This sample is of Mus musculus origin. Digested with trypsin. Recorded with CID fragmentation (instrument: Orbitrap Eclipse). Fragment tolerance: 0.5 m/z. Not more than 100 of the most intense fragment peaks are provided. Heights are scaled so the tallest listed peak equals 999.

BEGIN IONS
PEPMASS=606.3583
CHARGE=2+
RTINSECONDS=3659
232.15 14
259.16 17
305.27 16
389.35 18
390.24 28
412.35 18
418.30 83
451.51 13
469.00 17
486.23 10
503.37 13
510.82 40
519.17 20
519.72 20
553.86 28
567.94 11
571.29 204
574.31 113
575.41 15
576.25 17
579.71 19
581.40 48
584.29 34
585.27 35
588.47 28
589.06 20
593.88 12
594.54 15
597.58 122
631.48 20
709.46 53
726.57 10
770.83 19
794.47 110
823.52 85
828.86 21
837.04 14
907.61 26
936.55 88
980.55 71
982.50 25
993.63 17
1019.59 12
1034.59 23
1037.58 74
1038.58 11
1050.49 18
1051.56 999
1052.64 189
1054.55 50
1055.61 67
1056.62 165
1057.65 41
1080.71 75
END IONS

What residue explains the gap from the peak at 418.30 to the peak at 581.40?
Taking the difference yields 163.10, in agreement with tyrosine (Y), residue mass 163.06.

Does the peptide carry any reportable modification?
Yes. On the peptide: a TMTpro tag on the N-terminus.

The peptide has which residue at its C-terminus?
That is arginine (R).

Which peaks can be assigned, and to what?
{"y5": 631.48, "y6 +Y": 794.47, "b1 +[TMTpro]-L": 418.30, "b2 +Y": 581.40, "b3 +Q": 709.46, "b4 +N": 823.52, "b5 +L": 936.55, "b6 +T": 1037.58, "a1": 390.24, "parent-H2O 2+": 597.58, "b6 isotope": 1038.58}

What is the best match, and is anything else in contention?
[TMTpro]-LYQNLTR
Confidence: 99%
Not ruled out: none

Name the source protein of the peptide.
Spectrin alpha chain, non-erythrocytic 1 (Sptan1, P16546), residues 2429 to 2435.

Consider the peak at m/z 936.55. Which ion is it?
The ion b5 accounts for m/z 936.55: the first 5 residues (LYQNL), charge 1+.

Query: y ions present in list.
y5 and y6.

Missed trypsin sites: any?
No, none.